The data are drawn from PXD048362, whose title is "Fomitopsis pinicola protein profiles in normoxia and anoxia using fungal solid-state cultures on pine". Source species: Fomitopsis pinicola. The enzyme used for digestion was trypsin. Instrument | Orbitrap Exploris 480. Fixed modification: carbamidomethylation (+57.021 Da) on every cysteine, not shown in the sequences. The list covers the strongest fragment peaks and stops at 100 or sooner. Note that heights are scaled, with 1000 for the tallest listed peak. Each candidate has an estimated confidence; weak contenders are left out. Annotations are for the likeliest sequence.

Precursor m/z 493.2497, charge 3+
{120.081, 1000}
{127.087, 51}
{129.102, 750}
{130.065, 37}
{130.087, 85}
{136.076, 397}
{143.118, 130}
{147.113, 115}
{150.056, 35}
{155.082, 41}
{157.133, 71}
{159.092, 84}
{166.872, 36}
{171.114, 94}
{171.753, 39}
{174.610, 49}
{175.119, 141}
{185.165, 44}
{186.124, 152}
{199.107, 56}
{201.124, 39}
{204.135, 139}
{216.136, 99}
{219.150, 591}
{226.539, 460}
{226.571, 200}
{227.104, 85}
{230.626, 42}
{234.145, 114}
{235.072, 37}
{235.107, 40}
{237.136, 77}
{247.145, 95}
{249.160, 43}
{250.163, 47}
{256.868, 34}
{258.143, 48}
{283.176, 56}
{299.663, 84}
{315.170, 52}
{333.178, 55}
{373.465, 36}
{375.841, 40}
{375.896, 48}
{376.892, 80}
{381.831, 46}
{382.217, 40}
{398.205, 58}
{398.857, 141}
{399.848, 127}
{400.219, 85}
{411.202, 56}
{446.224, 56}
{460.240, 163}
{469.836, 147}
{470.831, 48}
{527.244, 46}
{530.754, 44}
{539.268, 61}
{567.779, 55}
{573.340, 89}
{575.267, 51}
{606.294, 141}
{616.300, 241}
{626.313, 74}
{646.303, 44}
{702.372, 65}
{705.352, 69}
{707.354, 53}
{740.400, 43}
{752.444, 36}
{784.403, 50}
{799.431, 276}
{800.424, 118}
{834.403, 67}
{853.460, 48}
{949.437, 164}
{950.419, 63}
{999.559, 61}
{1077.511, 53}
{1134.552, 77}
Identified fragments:
  147.11 y1+ +K
  204.14 y2+ +G
  333.18 y3+ +E
  606.29 y5+ +IC
  705.35 y6+ +V
  834.40 y7+ +E
  949.44 y8+ +D
  539.27 y9++ +K
  1134.55 y10+ +G
  567.78 y10++
  616.30 y11++ +P
  411.20 y11+++
  247.15 b2+ +FV
  129.10 y1-H2O+
  130.09 y1-NH3+
  186.12 y2-H2O+
  315.17 y3-H2O+
  530.75 y9-NH3++
  219.15 a2+
  283.18 int(PGK)
  398.21 int(PGKD)
  527.24 int(PGKDE)
  626.31 int(PGKDEV)
  120.08 imm. F
Candidate peptides:
1. FVPGKDEVICEGK	0.99
Calculated monoisotopic mass: 1476.7283 Da
Error: -0.7 ppm
Backbone bonds with an ion: 10 of 12
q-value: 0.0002
Measured neutral mass: 1476.727 Da